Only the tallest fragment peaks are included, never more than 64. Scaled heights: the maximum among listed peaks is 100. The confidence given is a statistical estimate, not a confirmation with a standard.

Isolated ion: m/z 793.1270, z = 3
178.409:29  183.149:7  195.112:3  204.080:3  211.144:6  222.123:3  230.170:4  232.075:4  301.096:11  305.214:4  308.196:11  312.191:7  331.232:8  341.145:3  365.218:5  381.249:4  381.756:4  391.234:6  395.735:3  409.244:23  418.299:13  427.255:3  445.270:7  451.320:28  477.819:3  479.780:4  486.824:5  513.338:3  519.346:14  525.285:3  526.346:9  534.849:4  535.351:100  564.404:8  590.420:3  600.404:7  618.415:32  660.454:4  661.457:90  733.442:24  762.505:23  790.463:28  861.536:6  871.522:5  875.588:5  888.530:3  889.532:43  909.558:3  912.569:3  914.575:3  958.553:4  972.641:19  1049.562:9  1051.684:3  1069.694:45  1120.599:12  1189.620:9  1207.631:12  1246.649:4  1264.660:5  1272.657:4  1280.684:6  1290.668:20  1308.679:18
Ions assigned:
  451.320 y1
  564.404 y2
  661.457 y3
  331.232 y3^2
  762.505 y4
  381.756 y4^2
  875.588 y5
  972.641 y6
  486.824 y6^2
  1069.694 y7
  535.351 y7^2
  418.299 b1
  519.346 b2
  618.415 b3
  733.442 b4
  790.463 b5
  889.532 b6
  1049.562 b7
  1120.599 b8
  1207.631 b9
  1308.679 b10
  477.819 y6-18^2
  1051.684 y7-18
  526.346 y7-18^2
  600.404 b3-18
  871.522 b6-18
  1189.620 b9-18
  1290.668 b10-18
  590.420 a3
  861.536 a6
  1280.684 a10
  183.149 internal PL-28
  195.112 internal PP
  204.080 internal C(cam)A-28
  211.144 internal PL
  232.075 internal C(cam)A
  308.196 internal PPL
  312.191 internal PLT
  409.244 internal TPPL
  305.214 intact tag
Interpretation: (tmtpro)-LTVN(deam)GVC(cam)ASTPPLTPIK(tmtpro)
Conf.: secure
Other contenders: none found
Modifications: a TMTpro tag on the N-terminus, deamidation on N4, carbamidomethylation on C7 and a TMTpro tag on K17
Calculated mass: 2376.3584 Da
Bond coverage: 16 of 16
Protein match: ERBB receptor feedback inhibitor 1 (ERRFI1, Q9UJM3)
Position in protein: 118-134
Taxon: Homo sapiens
Order not shown by the fragments: none

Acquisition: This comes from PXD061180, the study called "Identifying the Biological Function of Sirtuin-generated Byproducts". Material from Homo sapiens was analysed. The sample: strain: HCT116; material: cell lysate; extract: soluble fraction after 48-58 °C heat gradient; multiplexed treatments: water control, O-acetyl-ADP-ribose, ADP-ribose, nicotinamide, NAD, AMP (1 mM each). Protein digestion was performed with trypsin. The fragmentation method was HCD, and the measurements were made on Orbitrap Fusion Lumos.